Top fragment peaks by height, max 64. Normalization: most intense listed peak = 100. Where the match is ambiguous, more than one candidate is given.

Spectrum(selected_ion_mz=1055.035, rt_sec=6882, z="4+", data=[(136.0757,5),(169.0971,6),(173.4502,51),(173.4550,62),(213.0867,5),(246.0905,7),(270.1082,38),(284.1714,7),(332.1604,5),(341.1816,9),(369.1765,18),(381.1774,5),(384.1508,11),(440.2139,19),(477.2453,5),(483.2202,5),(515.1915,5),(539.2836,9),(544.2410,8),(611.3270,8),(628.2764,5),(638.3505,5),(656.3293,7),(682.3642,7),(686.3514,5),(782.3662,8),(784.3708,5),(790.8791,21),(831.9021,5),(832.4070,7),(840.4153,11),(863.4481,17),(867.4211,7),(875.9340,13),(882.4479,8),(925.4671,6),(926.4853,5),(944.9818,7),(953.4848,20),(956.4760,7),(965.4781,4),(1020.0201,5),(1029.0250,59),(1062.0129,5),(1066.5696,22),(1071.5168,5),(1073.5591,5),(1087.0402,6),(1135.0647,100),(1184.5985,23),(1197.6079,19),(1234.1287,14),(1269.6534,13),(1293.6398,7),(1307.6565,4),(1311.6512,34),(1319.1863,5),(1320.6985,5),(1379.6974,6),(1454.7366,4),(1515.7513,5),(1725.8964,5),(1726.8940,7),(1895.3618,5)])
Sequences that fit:
1. EGFVHLAQAIMNPGDVAVVPDPAYPIHAYAFMIAGGNVHK - 0.99
Calculated monoisotopic mass: 4216.1027 Da
Backbone bonds with an ion: 20 of 39
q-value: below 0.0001
Neutral mass: 4216.111 Da
Residues whose order the peaks leave open: E1-Q8, P13-D15, P20-D21, P22-A23, P25-I26, H27-A28, Y29-A30, M32-I33, G35-V38, H39-K40
Fragment ions:
ion	m/z
imm(Y)	136.0757
int PA	169.0971
int PD	213.0867
int MN	246.0905
int PGD	270.1082
y(2)	284.1714
int PAY	332.1604
int PGDV	369.1765
int PDPA	381.1774
int NPGD	384.1508
int PGDVA	440.2139
b(9)^2+	477.2453
int PGDVAV	539.2836
int PDPAY	544.2410
y(6)	611.3270
b(12)^2+	656.3293
y(7)	682.3642
y(19)^3+	686.3514
b(15)-NH3^2+	782.3662
b(15)^2+	790.8791
b(16)-NH3^2+	831.9021
b(16)-NH3^2+ isotope	832.4070
b(16)^2+	840.4153
y(16)^2+	863.4481
b(17)-NH3^2+	867.4211
b(17)^2+	875.9340
b(8)	882.4479
b(18)^2+	925.4671
y(9)	926.4853
y(17)^2+	944.9818
b(9)	953.4848
y(19)^2+	1029.0250
b(10)	1066.5696
y(10)	1073.5591
y(21)^2+	1135.0647
y(22)^2+	1184.5985
b(11)	1197.6079
y(23)^2+	1234.1287
y(24)^2+	1269.6534
b(12)-H2O	1293.6398
y(12)	1307.6565
b(12)	1311.6512
y(25)^2+	1319.1863
y(14)	1515.7513
y(16)	1725.8964
y(16) isotope	1726.8940

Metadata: The study's record names Sulfurospirillum multivorans and Sulfurospirillum cavolei NBRC 109482. Sample conditions: material: cells; extract: crude extract, short SDS gel cleanup. enzyme=trypsin. Fragmentation by HCD; spectra measured on Orbitrap Fusion.